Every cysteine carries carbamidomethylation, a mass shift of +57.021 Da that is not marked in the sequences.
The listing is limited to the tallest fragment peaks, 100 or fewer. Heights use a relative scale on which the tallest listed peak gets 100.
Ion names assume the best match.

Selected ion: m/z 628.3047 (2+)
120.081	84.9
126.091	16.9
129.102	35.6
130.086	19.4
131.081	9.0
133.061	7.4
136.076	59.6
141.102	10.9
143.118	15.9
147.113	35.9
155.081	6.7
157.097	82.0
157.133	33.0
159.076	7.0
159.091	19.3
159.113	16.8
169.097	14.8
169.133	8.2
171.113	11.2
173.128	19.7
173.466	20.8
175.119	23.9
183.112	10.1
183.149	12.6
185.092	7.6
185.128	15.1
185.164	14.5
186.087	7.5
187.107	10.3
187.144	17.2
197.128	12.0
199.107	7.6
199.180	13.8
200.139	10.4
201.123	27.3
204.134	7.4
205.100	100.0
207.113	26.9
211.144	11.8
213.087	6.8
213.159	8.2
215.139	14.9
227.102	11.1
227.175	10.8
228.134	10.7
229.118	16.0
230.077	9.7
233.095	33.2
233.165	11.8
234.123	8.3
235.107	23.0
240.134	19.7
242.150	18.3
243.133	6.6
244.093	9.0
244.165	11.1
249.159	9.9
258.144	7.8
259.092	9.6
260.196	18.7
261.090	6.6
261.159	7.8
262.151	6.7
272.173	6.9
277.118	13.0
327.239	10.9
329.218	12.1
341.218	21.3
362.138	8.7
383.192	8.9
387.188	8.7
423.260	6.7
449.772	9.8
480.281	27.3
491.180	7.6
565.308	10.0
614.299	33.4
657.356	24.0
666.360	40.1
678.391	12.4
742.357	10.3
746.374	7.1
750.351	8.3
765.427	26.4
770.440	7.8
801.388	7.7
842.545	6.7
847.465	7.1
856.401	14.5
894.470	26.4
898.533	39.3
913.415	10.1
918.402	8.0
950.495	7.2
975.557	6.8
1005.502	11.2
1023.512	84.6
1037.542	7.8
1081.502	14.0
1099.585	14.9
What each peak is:
ion	m/z
a2	205.100
y8	1023.512
Imm-Y	136.076
y5	666.360
y1	147.113
y1-H2O	129.102
b2	233.095
y4	480.281
y7	894.470
y6	765.427
y1-NH3	130.086
Imm-W	159.091
y2	260.196
y8-H2O	1005.502
b3	362.138
b4	491.180
y3	423.260
Possible sequences:
- TMEEVWGYLK: 0.99
Modified residues: none
Formula: C58H86N12O17S
Calculated monoisotopic mass: 1254.5955 Da
Explained intensity: 32%
Backbone bonds with an ion: 8 of 9

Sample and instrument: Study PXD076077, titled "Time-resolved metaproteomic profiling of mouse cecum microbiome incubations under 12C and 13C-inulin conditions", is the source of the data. The enzyme used for digestion was trypsin. Acquired on Orbitrap Fusion with HCD.